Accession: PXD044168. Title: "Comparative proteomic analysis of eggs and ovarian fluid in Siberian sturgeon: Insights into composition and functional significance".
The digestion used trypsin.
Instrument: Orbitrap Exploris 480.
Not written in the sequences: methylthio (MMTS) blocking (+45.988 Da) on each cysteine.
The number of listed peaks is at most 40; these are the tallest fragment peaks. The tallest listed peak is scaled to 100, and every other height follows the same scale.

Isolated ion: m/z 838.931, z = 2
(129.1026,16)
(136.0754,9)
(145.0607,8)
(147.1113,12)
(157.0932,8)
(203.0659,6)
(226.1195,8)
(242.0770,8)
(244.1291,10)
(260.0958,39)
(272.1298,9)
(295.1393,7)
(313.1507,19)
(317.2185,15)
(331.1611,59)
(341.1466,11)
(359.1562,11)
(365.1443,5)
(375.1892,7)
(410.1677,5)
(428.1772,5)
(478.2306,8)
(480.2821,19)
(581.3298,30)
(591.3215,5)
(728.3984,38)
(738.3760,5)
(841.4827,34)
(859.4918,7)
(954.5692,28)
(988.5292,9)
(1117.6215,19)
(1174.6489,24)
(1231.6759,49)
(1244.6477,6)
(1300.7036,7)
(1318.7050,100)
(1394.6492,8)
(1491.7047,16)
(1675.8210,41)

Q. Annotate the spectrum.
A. y1-H2O+ (129.1026); imm. Y (136.0754); int SG (145.0607); y1+ (147.1113); b2+ (203.0659); int GVS-H2O (226.1195); b3-H2O+ (242.0770); int GVS (244.1291); y3+ (317.2185); a4+ (331.1611); b4-H2O+ (341.1466); b4+ (359.1562); int SGGY (365.1443); b5-H2O+ (428.1772); y4+ (480.2821); y5+ (581.3298); y6+ (728.3984); y7+ (841.4827); y8+ (954.5692); y9+ (1117.6215); y10+ (1174.6489); y11+ (1231.6759); y12-H2O+ (1300.7036); y12+ (1318.7050)

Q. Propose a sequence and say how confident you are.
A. SN(deam)GVSGGYLLFTYGLK
Posterior probability: 0.98

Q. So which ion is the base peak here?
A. Ion y12+ is the peak at m/z 1318.7050: the last 12 residues (SGGYLLFTYGLK), charge 1+.